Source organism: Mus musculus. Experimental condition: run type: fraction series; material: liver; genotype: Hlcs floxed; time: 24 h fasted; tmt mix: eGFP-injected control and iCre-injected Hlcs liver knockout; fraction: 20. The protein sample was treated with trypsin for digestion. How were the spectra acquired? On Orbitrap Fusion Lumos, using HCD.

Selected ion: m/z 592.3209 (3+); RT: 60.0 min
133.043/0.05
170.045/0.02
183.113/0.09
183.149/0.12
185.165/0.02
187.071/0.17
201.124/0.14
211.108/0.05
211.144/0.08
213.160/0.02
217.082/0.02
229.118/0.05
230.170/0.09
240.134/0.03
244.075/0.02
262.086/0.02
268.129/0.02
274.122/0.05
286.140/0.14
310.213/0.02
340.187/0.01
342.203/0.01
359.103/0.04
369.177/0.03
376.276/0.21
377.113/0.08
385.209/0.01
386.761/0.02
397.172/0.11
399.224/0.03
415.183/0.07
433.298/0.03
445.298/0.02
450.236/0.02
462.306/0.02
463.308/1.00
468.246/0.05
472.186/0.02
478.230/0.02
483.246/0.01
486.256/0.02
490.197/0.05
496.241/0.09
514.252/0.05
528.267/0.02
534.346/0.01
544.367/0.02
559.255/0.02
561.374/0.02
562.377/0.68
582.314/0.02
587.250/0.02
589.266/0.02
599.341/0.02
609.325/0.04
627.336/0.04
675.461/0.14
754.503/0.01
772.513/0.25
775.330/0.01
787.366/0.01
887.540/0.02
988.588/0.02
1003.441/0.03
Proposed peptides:
1. EVGEVLC[Carbamidomethyl]TDPLVSK[TMT6plex] (99%)
Modifications: carbamidomethylation on C7 and a TMT 6/10/11-plex tag on K14 | Formula: C74[13C]4H132N17[15N]O26S | Calculated monoisotopic mass: 1773.9385 Da | Matched intensity: 90% | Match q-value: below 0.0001
Annotation: imm. C(cam) = 133.043, PL-CO internal = 183.149, VL-CO internal = 185.165, GE internal = 187.071, a2 = 201.124, b2-H2O = 211.108, PL internal = 211.144, VL internal = 213.160, TD internal = 217.082, b2 = 229.118, cleaved tag = 230.170, C[Carbamidomethyl]T-H2O internal = 244.075, C[Carbamidomethyl]T internal = 262.086, b3-H2O = 268.129, LC[Carbamidomethyl] internal = 274.122, b3 = 286.140, PLV internal = 310.213, EVL internal = 342.203, C[Carbamidomethyl]TD-H2O internal = 359.103, y1 = 376.276, C[Carbamidomethyl]TD internal = 377.113, VGEV internal = 385.209, y5++ = 386.761, b4-H2O = 397.172, GEVL internal = 399.224, b4 = 415.183, y2-H2O = 445.298, y2 = 463.308, a5 = 486.256, LC[Carbamidomethyl]TD internal = 490.197, b5-H2O = 496.241, b5 = 514.252, y3-H2O = 544.367, y3 = 562.377, a6 = 599.341, b6-H2O = 609.325, b6 = 627.336, y4 = 675.461, y5-H2O = 754.503, y5 = 772.513, b7 = 787.366, y6 = 887.540, y7 = 988.588, b9 = 1003.441